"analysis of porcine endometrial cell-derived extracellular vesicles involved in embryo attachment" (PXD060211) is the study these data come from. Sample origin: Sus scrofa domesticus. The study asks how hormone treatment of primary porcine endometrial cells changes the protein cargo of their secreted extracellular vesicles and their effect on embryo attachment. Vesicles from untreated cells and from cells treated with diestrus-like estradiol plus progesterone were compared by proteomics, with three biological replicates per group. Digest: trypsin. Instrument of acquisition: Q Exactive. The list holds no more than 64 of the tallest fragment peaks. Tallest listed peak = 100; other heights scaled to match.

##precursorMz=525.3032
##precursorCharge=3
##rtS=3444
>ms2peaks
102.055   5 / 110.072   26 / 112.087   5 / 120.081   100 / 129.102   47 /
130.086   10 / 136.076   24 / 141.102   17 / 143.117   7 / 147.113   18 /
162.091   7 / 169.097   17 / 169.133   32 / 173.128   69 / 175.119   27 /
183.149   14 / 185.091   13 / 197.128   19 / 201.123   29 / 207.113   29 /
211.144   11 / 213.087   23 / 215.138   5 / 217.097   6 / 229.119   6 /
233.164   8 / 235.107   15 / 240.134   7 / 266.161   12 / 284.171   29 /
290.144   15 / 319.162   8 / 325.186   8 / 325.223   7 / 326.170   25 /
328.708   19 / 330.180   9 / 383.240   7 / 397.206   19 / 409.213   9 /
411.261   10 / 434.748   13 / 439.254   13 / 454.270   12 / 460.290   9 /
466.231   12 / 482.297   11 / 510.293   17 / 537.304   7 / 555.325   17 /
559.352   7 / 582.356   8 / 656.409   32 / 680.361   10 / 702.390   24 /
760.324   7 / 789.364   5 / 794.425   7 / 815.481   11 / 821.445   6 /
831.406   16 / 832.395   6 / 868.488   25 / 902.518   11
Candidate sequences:
1. APLDIPVPDPVK[Propionyl]EK: 0.90
Theoretical neutral mass: 1572.8763 Da
Backbone bonds with an ion: 8 of 13
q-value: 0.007
Peak annotations: 147.113 -> y1 +K, 460.290 -> y3 +K[Propionyl]E, 559.352 -> y4 +V, 656.409 -> y5 +P, 328.708 -> y5++, 868.488 -> y7 +PD, 434.748 -> y7++, 169.097 -> b2 +AP, 397.206 -> b4 +LD, 510.293 -> b5 +I, 129.102 -> y1-H2O, 130.086 -> y1-NH3, 141.102 -> a2, 102.055 -> E immonium